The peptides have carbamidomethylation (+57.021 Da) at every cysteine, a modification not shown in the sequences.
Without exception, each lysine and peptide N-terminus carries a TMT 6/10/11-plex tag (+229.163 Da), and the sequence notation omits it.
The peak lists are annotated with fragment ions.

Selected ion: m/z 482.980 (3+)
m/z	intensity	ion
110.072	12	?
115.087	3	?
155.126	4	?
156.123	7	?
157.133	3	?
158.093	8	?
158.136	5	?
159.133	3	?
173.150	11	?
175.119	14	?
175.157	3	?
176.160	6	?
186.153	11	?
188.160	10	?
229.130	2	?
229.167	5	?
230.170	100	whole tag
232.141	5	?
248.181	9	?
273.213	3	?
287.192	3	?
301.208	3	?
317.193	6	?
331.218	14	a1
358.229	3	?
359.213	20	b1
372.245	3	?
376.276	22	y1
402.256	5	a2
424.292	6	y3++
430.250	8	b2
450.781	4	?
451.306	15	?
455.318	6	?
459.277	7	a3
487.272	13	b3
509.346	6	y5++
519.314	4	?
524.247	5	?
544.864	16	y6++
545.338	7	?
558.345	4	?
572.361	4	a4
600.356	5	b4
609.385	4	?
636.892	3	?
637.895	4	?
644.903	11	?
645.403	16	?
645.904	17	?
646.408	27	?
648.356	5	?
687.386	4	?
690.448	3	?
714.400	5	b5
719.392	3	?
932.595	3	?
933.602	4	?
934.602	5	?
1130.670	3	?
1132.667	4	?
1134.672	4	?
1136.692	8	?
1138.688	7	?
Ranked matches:
1. EAGINKK (near certain)
Modifications: only the fixed ones | Formula: C56[13C]12H118N13[15N]3O17 | Share of listed intensity explained: 42% | Cleavages seen: 6 of 6 | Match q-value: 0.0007 | Precursor neutral mass: 1445.918 Da | Stretches of unproven order: none

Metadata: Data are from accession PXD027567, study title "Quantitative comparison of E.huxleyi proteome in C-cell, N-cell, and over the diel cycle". The specimen is from Emiliania huxleyi. Digestion was done with trypsin. Precursors were fragmented using HCD; instrument: Q Exactive HF.